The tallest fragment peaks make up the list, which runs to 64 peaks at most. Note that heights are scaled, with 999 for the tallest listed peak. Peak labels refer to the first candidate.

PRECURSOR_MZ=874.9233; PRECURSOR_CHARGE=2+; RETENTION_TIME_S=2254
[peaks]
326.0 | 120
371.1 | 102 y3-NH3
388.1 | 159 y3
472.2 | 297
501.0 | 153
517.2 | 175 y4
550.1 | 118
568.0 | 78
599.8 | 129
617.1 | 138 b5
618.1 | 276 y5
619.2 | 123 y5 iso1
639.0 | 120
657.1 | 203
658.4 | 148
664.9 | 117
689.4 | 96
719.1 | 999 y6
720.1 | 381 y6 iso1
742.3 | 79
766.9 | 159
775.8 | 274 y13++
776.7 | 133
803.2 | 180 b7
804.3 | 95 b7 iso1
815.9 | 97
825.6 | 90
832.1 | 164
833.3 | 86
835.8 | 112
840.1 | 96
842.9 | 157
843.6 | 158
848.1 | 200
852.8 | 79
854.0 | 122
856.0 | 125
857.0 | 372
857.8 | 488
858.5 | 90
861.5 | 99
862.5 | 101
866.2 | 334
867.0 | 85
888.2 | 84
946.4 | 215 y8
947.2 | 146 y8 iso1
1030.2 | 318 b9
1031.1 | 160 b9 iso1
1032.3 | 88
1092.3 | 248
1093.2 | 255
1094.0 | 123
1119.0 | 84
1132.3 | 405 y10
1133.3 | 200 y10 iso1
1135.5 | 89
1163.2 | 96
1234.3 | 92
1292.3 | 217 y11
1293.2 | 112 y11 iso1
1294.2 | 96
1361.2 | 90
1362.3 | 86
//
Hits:
1. VVEEC(+57.02)GENITTEQLK (high, 99%)
Modifications: carbamidomethylation on C5
Chemical formula: C72H121N19O29S
Cleavages seen: 8 of 14
Neutral mass: 1747.832 Da
Order not fixed by the main ion series: G6-E7, N8-I9, Q13-K15

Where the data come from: The protein sample was treated with trypsin for digestion. Fragmentation was carried out by CID. The fragment scans are low resolution (about ±0.5 m/z).